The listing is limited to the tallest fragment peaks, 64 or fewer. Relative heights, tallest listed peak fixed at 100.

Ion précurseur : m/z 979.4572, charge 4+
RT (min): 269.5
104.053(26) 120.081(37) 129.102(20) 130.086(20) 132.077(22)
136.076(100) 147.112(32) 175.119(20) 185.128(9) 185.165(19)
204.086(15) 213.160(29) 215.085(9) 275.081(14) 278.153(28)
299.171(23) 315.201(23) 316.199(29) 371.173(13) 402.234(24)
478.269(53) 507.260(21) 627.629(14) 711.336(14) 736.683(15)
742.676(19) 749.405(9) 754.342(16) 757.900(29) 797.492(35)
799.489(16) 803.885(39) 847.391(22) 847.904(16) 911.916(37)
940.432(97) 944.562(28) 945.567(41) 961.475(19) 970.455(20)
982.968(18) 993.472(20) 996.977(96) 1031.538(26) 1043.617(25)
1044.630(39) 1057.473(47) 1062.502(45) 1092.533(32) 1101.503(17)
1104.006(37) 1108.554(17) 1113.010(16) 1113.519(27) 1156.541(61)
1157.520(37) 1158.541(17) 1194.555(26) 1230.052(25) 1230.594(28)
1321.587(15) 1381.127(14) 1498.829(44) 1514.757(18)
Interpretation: FRGQERPDDFTASVSEGIMTYANSVVSDM(ox)MVSIMK
How sure: 50%
Other candidates: FRGQERPDDFTASVSEGIMTYANSVVSDMM(ox)VSIMK - 50%
Too few site-determining ions to place the modification firmly.
Source protein: A-kinase anchor protein 3 (AKAP3, O75969); Position in protein: 268-302; Taxon: Homo sapiens
Annotation, taking the likeliest candidate: imm(M) = 104.053 | imm(F) = 120.081 | y1-18 = 129.102 | y1-17 = 130.086 | imm(Y) = 136.076 | y1 = 147.112 | y2 = 278.153 | y4 = 478.269 | b13^2+ = 754.342 | b14^2+ = 803.885 | b15^2+ = 847.391 | b16^2+ = 911.916 | b17^2+ = 940.432 | y8 = 970.455 | y9-64 = 993.472 | b18^2+ = 996.977 | y9 = 1057.473 | b19^2+ = 1062.502 | b9 = 1101.503 | b20-18^2+ = 1104.006 | b20^2+ = 1113.010 | b30^3+ = 1113.519 | y10 = 1156.541 | b21^2+ = 1194.555 | b22^2+ = 1230.052 | b24-18^2+ = 1321.587

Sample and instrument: The specimen is from Homo sapiens. The sample: material: ejaculated spermatozoa. Digestion was done with trypsin. Fragmentation method: HCD.